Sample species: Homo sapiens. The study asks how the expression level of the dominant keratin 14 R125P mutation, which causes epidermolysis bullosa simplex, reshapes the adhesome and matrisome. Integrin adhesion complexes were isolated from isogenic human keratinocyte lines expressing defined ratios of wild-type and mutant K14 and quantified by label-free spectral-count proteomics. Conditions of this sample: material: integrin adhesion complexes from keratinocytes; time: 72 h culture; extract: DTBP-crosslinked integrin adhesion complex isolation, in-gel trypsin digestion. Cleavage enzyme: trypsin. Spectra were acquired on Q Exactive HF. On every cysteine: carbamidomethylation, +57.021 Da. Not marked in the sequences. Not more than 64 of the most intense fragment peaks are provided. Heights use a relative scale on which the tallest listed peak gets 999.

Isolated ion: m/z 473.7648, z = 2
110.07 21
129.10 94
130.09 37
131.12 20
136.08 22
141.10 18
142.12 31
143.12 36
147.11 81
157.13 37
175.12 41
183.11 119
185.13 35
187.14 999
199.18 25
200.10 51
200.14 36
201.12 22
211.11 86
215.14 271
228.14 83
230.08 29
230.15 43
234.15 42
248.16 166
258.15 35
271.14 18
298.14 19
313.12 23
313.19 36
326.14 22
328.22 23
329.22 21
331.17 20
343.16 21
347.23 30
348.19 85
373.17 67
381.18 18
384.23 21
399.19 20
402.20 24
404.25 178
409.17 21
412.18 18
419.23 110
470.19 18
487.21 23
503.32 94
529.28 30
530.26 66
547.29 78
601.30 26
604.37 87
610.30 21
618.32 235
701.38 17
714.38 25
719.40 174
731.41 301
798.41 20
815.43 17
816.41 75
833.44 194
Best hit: LNDTVGVTK
Posterior probability: 99%
Modified residues: none; Monoisotopic mass: 945.5131 Da; Error: +2.0 ppm; Matched intensity: 35%; Bond coverage: 8 of 8; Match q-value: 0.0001; From protein: Laminin subunit alpha-3 (LAMA3, Q16787); Location: 2750-2758; Residues the ladder does not order: none
Matched peaks:
110.07 21 ?
129.10 94 y1-H2O
130.09 37 y1-NH3
131.12 20 ?
136.08 22 ?
141.10 18 ?
142.12 31 ?
143.12 36 ?
147.11 81 y1
157.13 37 ?
175.12 41 ?
183.11 119 ?
185.13 35 ?
187.14 999 ?
199.18 25 ?
200.10 51 ?
200.14 36 a2
201.12 22 ?
211.11 86 b2-NH3
215.14 271 ?
228.14 83 b2
230.08 29 ?
230.15 43 y2-H2O
234.15 42 ?
248.16 166 y2
258.15 35 int. TVG
271.14 18 ?
298.14 19 ?
313.12 23 ?
313.19 36 ?
326.14 22 b3-NH3
328.22 23 ?
329.22 21 y3-H2O
331.17 20 ?
343.16 21 b3
347.23 30 y3
348.19 85 ?
373.17 67 int. DTVG
381.18 18 ?
384.23 21 ?
399.19 20 ?
402.20 24 ?
404.25 178 y4
409.17 21 ?
412.18 18 ?
419.23 110 ?
470.19 18 ?
487.21 23 ?
503.32 94 y5
529.28 30 ?
530.26 66 ?
547.29 78 ?
601.30 26 ?
604.37 87 y6
610.30 21 ?
618.32 235 ?
701.38 17 y7-H2O
714.38 25 ?
719.40 174 y7
731.41 301 ?
798.41 20 ?
815.43 17 y8-H2O
816.41 75 y8-NH3
833.44 194 y8